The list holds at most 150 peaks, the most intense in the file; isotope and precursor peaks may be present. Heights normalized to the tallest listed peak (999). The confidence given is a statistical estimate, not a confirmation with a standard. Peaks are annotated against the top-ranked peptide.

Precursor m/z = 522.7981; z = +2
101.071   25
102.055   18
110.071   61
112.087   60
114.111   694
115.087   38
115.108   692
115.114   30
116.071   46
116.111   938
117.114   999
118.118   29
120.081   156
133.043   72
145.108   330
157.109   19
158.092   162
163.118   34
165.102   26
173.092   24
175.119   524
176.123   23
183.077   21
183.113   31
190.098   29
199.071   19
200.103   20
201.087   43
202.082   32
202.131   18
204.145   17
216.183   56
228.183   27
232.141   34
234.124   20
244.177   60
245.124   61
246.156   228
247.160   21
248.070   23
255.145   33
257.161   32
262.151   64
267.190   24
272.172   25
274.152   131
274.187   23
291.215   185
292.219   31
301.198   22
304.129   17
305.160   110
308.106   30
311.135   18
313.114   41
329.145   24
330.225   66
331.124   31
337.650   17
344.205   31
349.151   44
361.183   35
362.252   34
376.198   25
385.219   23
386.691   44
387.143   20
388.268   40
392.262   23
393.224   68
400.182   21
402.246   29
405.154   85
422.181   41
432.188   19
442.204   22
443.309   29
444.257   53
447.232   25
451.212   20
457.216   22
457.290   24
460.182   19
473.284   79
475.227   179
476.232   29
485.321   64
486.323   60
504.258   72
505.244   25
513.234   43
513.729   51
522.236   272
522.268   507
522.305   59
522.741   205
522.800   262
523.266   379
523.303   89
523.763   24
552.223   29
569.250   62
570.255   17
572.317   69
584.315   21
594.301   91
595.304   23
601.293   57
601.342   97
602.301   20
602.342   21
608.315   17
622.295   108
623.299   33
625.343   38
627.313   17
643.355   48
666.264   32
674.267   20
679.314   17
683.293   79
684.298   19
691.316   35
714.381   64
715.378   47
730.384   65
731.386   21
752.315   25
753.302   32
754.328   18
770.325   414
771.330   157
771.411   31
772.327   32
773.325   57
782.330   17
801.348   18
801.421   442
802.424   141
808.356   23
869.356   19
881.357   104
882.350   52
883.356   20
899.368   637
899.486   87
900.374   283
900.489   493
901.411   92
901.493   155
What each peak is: y1 +R at 175.119; y2 +V at 274.187; y3 +Q at 402.246; y4 +A at 473.284; y5 +Q at 601.342; y6 +E at 730.384; y7 +A at 801.421; b1 +(itraq4)-V at 244.177; b3 +AE at 444.257; b4 +Q at 572.317; b5 +A at 643.355; b6 +Q at 771.411; y1-H2O at 157.109; y1-NH3 at 158.092; y2-NH3 at 257.161; y3-NH3 at 385.219; y5-NH3 at 584.315; b5-H2O at 625.343; a1 at 216.183; prec²⁺ at 522.800; AEQ-H2O internal at 311.135; AEQ internal at 329.145; AEQA internal at 400.182; imm(Q) at 101.071; imm(E) at 102.055; imm(R-NH3) at 112.087; tag ion at 145.108; reporter at 114.111; reporter at 115.108; reporter at 115.114; reporter at 116.111; reporter at 117.114; reporter+i at 118.118; y1+i at 176.123; prec²⁺+i at 523.303; y5+i at 602.342; y6+i at 731.386; y7+i at 802.424
Suggested sequence: (itraq4)-VAEQAQVR, 0.99
Formula: C41[13C]3H77N14[15N]O14; Share of listed intensity explained: 44%; Cleavages seen: 7 of 7; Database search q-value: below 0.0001; Organism: Mus musculus; Residues the ladder does not order: none

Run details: organism=Mus musculus. Recorded for this sample: material: sperm; itraq mix: Cmtm4 knockout and wild type. Proteins were proteolysed with trypsin. Spectrometer: Q Exactive.